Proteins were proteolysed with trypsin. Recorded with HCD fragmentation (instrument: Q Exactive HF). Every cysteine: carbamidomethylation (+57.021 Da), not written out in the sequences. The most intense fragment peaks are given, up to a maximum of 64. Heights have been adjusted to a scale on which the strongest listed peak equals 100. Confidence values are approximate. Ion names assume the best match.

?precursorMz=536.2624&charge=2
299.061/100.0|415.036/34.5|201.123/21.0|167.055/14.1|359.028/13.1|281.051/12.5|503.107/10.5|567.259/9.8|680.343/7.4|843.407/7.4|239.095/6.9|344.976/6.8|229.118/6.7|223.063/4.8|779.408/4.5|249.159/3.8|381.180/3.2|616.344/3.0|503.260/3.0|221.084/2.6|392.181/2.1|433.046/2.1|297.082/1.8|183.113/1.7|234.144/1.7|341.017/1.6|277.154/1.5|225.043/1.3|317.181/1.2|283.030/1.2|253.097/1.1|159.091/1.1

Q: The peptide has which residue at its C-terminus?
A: Lysine, written K.

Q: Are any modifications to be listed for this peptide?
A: Yes, oxidation on M6.

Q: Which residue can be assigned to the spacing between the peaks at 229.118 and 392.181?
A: A residue mass of 163.063, that of tyrosine (Y), matches the observed gap of 163.063.

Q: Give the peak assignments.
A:
  159.091 W immonium
  201.123 a2
  229.118 b2
  234.144 y2
  317.181 y3-CH4SO
  381.180 y3
  392.181 b3
  503.260 y4-CH4SO
  567.259 y4
  616.344 y5-CH4SO
  680.343 y5
  779.408 y6-CH4SO
  843.407 y6

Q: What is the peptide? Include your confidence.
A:
  DLYLWM[Oxidation]SK: 0.99